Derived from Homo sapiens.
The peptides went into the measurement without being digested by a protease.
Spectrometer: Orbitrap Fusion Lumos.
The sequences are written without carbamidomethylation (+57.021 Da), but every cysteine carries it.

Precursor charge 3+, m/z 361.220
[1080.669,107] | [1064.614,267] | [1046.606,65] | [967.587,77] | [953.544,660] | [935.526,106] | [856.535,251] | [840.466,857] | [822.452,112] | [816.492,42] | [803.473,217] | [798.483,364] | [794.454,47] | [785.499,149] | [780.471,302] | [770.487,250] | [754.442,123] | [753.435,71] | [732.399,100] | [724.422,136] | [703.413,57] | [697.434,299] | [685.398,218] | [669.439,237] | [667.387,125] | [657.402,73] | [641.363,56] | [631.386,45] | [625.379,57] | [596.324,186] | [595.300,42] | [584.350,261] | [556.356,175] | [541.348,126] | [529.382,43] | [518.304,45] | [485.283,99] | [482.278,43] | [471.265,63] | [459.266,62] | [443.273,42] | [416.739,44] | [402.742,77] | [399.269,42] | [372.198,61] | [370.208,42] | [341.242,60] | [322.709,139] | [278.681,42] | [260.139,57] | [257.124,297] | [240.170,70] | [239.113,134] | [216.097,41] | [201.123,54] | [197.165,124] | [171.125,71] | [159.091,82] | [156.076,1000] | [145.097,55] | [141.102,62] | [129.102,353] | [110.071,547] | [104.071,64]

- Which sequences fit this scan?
  KLSQRVITH - confident

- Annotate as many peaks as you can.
  156.076 → y1
840.466 → y7
953.544 → y8
110.071 → imm. H
257.124 → y2
239.113 → y2-H2O
822.452 → y7-H2O
485.283 → internal-LSQR
753.435 → y6
471.265 → internal-SQRV
372.198 → internal-SQR
625.379 → y5
370.208 → y3

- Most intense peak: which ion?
  m/z 156.076: y1, the last residue (H), charge 1+.